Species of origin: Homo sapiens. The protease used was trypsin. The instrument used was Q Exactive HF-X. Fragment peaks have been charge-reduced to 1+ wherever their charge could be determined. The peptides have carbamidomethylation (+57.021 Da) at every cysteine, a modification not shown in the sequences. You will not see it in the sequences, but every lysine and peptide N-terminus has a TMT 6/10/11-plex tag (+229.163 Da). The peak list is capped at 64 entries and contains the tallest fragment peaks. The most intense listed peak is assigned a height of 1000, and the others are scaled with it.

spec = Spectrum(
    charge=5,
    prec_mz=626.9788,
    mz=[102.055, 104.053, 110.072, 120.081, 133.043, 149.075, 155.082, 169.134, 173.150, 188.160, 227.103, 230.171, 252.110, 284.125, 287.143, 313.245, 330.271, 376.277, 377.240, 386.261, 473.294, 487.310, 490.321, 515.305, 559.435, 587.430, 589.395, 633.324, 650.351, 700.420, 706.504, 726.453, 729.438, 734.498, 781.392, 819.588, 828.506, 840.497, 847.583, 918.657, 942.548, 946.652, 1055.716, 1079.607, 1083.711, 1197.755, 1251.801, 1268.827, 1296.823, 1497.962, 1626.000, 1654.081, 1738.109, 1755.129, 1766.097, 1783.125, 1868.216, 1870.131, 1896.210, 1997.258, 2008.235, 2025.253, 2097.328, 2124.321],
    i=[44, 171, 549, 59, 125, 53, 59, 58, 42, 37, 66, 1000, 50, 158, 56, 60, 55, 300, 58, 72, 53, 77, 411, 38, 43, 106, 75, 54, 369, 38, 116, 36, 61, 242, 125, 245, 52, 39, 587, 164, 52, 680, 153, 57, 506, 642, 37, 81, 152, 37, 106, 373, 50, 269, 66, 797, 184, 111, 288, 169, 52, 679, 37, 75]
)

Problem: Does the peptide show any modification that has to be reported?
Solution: No, nothing to report.

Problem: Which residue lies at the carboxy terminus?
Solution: Lysine (K)

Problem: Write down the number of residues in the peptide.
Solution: Length: 18 residues.

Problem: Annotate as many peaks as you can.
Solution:
mz,ion
102.06,imm E
104.05,imm M
110.07,imm H
120.08,imm F
133.04,imm C(cam)
230.17,whole tag
252.11,HN internal
376.28,y1
473.29,y2-17
487.31,KE internal
490.32,y2
559.44,a1
587.43,b1
633.32,y3-17
650.35,y3
700.42,NVKE internal
706.50,a2
729.44,KELE internal
734.50,b2
781.39,y4
819.59,a3
847.58,b3
918.66,a4
946.65,b4
1055.72,a5
1083.71,b5
1197.76,b6
1268.83,a7
1296.82,b7
1654.08,b8
1755.13,a9
1766.10,b9-17
1783.13,b9
1868.22,a10
1896.21,b10
1997.26,a11
2008.24,b11-17
2025.25,b11
2124.32,b12

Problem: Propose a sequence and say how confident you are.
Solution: KFLVHNVKELEVLLMCNK (99%)

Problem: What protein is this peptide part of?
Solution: Large ribosomal subunit protein eL32 (RPL32, P62910), residues 76 to 93.

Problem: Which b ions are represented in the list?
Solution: b1, b2, b3, b4, b5, b6, b7, b8, b9, b10, b11 and b12.

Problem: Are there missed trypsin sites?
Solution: Yes, 2; the enzyme did not cut after K1 and K8.

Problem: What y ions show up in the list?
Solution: y1, y2, y3 and y4.